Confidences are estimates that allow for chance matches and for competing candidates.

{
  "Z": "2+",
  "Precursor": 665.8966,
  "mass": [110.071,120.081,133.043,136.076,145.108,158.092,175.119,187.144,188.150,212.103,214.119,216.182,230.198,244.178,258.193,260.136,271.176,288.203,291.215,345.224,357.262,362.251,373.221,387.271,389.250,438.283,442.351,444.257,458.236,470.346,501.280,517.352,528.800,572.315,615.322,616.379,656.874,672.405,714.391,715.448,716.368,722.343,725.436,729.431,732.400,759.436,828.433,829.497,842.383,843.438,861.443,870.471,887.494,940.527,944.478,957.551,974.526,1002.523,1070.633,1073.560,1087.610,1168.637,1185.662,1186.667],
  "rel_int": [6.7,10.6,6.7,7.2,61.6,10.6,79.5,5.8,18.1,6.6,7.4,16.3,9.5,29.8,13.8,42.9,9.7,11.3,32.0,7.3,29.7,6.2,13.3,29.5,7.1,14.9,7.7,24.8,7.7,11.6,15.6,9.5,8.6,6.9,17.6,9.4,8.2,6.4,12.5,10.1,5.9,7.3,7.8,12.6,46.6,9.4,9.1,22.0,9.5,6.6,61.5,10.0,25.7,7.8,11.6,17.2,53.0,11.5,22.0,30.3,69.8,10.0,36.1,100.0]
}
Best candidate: (itraq4)-VLIEGSINSVR, probability 0.99
Molecular formula: C55[13C]3H103N16[15N]O18
Monoisotopic mass: 1329.7738 Da
Precursor error: +3.6 ppm
Share of listed intensity explained: 41%
Cleavages seen: 5 of 10
Observed mass: 1329.779 Da
Order not fixed by the main ion series: G5-V10
Ions assigned: 175.119 -> y1; 1087.610 -> y10; 145.108 -> tag ion; 861.443 -> y8; 974.526 -> y9; 732.400 -> y7; 244.178 -> b1; 357.262 -> b2; 216.182 -> a1; 714.391 -> y7-H2O; 470.346 -> b3; 158.092 -> y1-NH3; 725.436 -> b6-H2O; 458.236 -> y4-NH3; 442.351 -> a3; 843.438 -> y8-H2O

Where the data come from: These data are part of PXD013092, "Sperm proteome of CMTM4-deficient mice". The sample was taken from Mus musculus. The sample: material: sperm; itraq mix: Cmtm4 knockout and wild type. The digesting enzyme was trypsin. Instrument used: Q Exactive.